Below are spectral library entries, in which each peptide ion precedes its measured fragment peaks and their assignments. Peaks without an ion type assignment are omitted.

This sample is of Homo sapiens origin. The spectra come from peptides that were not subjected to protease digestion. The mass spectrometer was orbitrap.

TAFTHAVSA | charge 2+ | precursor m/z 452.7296
110.071	345	imm. H
120.081	284	imm. F
143.118	39	int(AV-CO)
145.097	999	a(2)
159.076	56	y(2)-H2O
171.113	31	int(AV)
173.092	277	b(2)
177.087	314	y(2)
181.108	65	int(HA-CO)
187.108	38	int(VS)
209.103	221	int(HA)
221.104	27	int(TH-H2O)
239.114	120	int(TH)
279.638	40	b(5)^2+
308.172	65	int(HAV)
310.151	145	int(THA)
368.172	103	int(FTH-H2O)
386.182	290	int(FTH)
395.204	28	int(HAVS)
409.219	52	int(THAV)
457.219	399	int(AFTH)
466.240	28	y(5)-H2O
484.251	43	y(5)
530.273	68	a(5)
540.257	73	b(5)-H2O
558.267	56	b(5)
567.290	81	y(6)-H2O
601.309	80	a(6)
611.294	62	b(6)-H2O
629.304	153	b(6)
714.357	37	y(7)-H2O
732.370	23	y(7)
How sure: 0.98

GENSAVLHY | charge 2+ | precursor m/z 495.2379
72.082	108	imm. V
84.045	100	imm. E-H2O
86.097	73	imm. L/I
87.056	342	imm. N
110.072	389	imm. H
159.077	766	a(2)
182.082	63	y(1)
187.072	509	b(2)
251.150	121	int(LH)
283.104	60	b(3)-H2O
301.130	88	y(2)-H2O
319.141	999	y(2)
372.189	115	int(NSAV)
432.225	512	y(3)
531.292	156	y(4)
602.330	137	y(5)
689.361	129	y(6)
803.404	121	y(7)
How sure: 0.99

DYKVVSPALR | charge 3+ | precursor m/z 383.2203
112.087	100	imm. R-NH3
136.076	466	imm. Y
141.102	83	int(PA-CO)
157.133	63	int(AL-CO)
169.097	81	int(PA)
175.119	430	y(1)
185.129	64	int(AL)
228.171	60	int(KV)
251.103	256	a(2)
288.203	150	y(2)
359.240	426	y(3)
389.182	37	b(3)-H2O
407.193	61	b(3)
439.266	108	y(4)-NH3
456.293	999	y(4)
488.250	150	b(4)-H2O
506.261	288	b(4)
543.326	128	y(5)
605.329	43	b(5)
How sure: 0.99

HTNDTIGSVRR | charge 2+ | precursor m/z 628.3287
110.071	990	imm. H
112.087	40	imm. R-NH3
157.108	40	y(1)-H2O
175.119	383	y(1)
211.119	79	a(2)
221.104	41	b(2)-H2O
239.114	308	b(2)
331.125	25	int(TND)
450.173	62	b(4)-H2O
468.184	121	b(4)
509.276	28	y(9)^2+
532.267	29	b(10)-H2O^2+
541.274	39	b(10)^2+
551.222	50	b(5)-H2O
557.316	58	y(5)-NH3
574.344	75	y(5)
619.821	31	parent-NH3^2+
687.426	28	y(6)
770.464	33	y(7)-H2O
771.447	103	y(7)-NH3
788.474	328	y(7)
886.475	59	y(8)-NH3
903.499	42	y(8)
999.534	27	y(9)-H2O
1000.519	188	y(9)-NH3
1017.546	120	y(9)
1081.542	117	b(10)
1101.564	168	y(10)-NH3
1118.589	332	y(10)
1255.650	999	parent
How sure: 0.99

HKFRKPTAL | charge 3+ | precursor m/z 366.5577
84.081	95	imm. K-NH3
86.097	740	imm. L/I
110.072	804	imm. H
120.081	907	imm. F
132.102	411	y(1)
203.139	72	y(2)
266.161	70	b(2)
349.216	41	b(5)^2+
397.743	43	b(6)^2+
483.785	224	b(8)^2+
867.529	71	a(7)
877.515	321	b(7)-H2O
895.525	167	b(7)
938.570	667	a(8)
948.553	304	b(8)-H2O
960.596	32	y(8)
966.559	208	b(8)
1097.651	999	parent
How sure: 0.99